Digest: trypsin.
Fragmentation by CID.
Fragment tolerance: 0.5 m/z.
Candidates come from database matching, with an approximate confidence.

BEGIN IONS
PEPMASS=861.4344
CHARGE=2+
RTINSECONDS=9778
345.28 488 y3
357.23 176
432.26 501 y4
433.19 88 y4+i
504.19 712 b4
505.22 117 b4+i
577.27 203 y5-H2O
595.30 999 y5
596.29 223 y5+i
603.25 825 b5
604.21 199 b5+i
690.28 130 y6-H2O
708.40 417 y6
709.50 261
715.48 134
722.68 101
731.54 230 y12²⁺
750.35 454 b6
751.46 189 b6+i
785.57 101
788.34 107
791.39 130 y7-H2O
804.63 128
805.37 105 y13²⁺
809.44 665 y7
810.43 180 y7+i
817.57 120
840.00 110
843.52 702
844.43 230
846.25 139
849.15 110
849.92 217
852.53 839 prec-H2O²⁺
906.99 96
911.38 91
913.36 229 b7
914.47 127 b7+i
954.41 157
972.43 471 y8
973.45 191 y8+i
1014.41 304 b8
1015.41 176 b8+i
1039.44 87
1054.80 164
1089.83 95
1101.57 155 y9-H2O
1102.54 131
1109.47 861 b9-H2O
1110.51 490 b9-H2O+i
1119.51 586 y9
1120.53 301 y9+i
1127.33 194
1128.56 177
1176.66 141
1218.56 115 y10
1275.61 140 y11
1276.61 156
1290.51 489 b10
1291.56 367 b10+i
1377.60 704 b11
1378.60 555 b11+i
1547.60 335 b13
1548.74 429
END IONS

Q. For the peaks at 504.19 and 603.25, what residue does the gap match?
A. Observed difference: 99.06. Matching residue: valine (V). Residue mass: 99.07.

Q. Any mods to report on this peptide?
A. Yes, it bears acetylation on the N-terminus.

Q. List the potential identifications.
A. [Acetyl]-AFWGVFYTIYSGIR - near certain